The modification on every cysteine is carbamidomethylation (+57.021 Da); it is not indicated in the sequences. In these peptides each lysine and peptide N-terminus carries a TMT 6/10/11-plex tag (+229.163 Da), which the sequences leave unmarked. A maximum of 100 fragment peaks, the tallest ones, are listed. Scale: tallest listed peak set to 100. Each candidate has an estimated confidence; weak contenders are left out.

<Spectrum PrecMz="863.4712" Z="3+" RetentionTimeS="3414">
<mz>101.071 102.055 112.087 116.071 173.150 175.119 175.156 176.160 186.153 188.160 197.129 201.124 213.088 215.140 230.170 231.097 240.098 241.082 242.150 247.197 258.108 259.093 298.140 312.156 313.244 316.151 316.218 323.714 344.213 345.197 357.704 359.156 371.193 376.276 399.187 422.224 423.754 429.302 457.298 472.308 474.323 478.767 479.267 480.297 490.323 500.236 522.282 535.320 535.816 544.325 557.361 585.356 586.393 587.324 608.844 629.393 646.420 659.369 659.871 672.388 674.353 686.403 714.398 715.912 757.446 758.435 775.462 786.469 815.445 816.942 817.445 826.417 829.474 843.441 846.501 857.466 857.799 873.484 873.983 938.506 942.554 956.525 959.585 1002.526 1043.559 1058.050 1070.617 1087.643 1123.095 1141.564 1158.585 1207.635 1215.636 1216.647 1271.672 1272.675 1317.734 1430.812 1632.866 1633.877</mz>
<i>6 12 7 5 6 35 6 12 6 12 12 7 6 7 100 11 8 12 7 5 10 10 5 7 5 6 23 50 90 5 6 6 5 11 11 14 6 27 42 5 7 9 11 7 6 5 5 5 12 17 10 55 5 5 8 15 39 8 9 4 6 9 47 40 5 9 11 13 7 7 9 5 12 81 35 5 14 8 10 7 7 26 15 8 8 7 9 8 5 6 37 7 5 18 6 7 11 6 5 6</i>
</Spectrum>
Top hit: NLQQ[Deamidated]EISDLTEQIAEGGKR
Chance of being right: 99%
Lower-ranked matches: none close
Elemental formula: C104[13C]8H188N28[15N]2O39
Calculated mass: 2587.3859 Da
Explained intensity: 84%
Precursor neutral mass: 2587.392 Da
Stretches of unproven order: G16-K18
Ion assignments: y1 = 175.119, y4 = 646.420, y4++ = 323.714, y5 = 775.462, y6 = 846.501, y6++ = 423.754, y7 = 959.585, y7++ = 480.297, y8 = 1087.643, y8++ = 544.325, y9++ = 608.844, y10 = 1317.734, y10++ = 659.369, y11 = 1430.812, y11++ = 715.912, y13 = 1632.866, y13++ = 816.942, y14++ = 873.484, y16++ = 1002.526, y18++ = 1123.095, b1 = 344.213, b2 = 457.298, b3 = 585.356, b4 = 714.398, b5 = 843.441, b6 = 956.525, b7 = 1043.559, b8 = 1158.585, b9 = 1271.672, b18++ = 1207.635, y4-NH3 = 629.393, y5-H2O = 757.446, y5-NH3 = 758.435, y6-NH3 = 829.474, y7-NH3 = 942.554, y8-NH3 = 1070.617, y8-H2O++ = 535.320, y8-NH3++ = 535.816, y17-NH3++ = 1058.050, b5-NH3 = 826.417, b8-NH3 = 1141.564, a1 = 316.218, a2 = 429.302, a3 = 557.361, a4 = 686.403, a5 = 815.445, precursor-H2O+++ = 857.466, precursor-NH3+++ = 857.799, internal LT-H2O = 197.129, internal IS = 201.124, internal TE-H2O = 213.088, internal LT = 215.140, internal TE = 231.097, internal Q[Deamidated]E-H2O = 241.082, internal LQ = 242.150, internal QQ[Deamidated] = 258.108, internal Q[Deamidated]E = 259.093, internal ISD-H2O = 298.140, internal ISD = 316.151, internal TEQ = 359.156, internal LQQ[Deamidated] = 371.193, internal GGK = 472.308, internal LQQ[Deamidated]E = 500.236, Q immonium = 101.071, E immonium = 102.055, R-NH3 immonium = 112.087, whole tag = 230.170, y10++ 13C = 659.871, y13++ 13C = 817.445, y14++ 13C = 873.983, b9 13C = 1272.675, y13 13C = 1633.877

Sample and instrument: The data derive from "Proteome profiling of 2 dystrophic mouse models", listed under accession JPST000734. Taxon: Mus musculus. Experimental condition: strain: C57BL/6 background; material: tibialis anterior muscle; health: mixed: healthy and Duchenne muscular dystrophy models; time: 80 weeks of age; multiplexed genotypes: wild type, mdx, mdx52 (3 mice each); fraction: IEF fraction 35. The protease used was trypsin. Instrument: Q Exactive; fragmentation: HCD.